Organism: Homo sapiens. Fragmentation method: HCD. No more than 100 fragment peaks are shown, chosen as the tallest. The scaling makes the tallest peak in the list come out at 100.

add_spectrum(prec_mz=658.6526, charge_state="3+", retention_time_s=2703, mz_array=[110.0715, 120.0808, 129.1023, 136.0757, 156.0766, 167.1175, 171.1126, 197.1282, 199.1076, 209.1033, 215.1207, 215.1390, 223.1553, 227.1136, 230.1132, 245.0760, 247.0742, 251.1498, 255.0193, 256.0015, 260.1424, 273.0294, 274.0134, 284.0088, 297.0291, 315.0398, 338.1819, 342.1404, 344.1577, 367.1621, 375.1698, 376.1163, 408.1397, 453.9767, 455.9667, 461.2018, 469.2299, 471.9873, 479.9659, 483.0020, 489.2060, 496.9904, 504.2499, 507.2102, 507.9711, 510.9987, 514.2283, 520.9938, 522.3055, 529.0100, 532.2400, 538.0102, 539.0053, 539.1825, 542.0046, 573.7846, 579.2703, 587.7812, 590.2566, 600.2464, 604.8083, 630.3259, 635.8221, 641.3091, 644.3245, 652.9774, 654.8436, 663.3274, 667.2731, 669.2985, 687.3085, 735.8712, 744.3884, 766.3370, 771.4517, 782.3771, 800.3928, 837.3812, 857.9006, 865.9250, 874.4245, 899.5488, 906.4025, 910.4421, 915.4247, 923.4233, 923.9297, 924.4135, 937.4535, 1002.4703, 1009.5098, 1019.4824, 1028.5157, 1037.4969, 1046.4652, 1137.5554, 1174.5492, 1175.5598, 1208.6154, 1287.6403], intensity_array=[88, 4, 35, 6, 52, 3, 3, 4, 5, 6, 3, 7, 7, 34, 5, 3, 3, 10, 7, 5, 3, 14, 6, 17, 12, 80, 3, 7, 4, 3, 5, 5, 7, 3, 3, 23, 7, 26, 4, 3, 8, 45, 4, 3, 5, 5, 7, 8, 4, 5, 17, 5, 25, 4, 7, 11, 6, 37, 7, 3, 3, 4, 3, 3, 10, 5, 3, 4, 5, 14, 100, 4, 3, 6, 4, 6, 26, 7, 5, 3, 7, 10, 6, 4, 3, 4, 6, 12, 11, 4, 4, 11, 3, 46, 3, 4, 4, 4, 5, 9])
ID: KMDEYVASLHLPTFDAH (prob. 99%)
Modified residues: none
Molecular formula: C89H132N22O27S
Theoretical neutral mass: 1972.9353 Da
Explained intensity: 61%
Protein: Adenosylhomocysteinase 3 (AHCYL2, Q96HN2)
Protein positions: 568-584
Organism: Homo sapiens
Order taken from the database: none
Peak identities: 687.31 y6, 110.07 immonium H, 156.08 y1, 1037.50 b9, 587.78 b10^2+, 227.11 y2, 800.39 y7, 461.20 PTFD internal, 532.24 PTFDA internal, 669.30 y6-18, 924.41 b8, 1019.48 b9-18, 937.45 y8, 251.15 LH internal, 644.32 b11^2+, 1287.64 b11, 489.21 y4, 590.26 y5, 342.14 y3, 837.38 b7, 874.42 b15^2+, 223.16 LH-28 internal, 469.23 y8^2+, 408.14 DEY internal, 923.93 y16^2+ iso1, 766.34 b6, 782.38 y7-18, 579.27 b10-17^2+, 906.40 b8-18, 209.10 y2-18, 136.08 immonium Y, 857.90 y15^2+, 376.12 MDE internal, 1208.62 y11, 375.17 b3, 199.11 PT internal, 667.27 b5, 652.98 precursor-17^3+, 1175.56 b10 iso1, 923.42 y16^2+, 1174.55 b10, 344.16 y6^2+, 120.08 immonium F, 735.87 y13^2+, 539.18 MDEY internal, 260.14 b2, 604.81 y11^2+, 245.08 DE internal, 507.21 DEYV internal, 171.11 VA internal, 247.07 MD internal, 338.18 SLH internal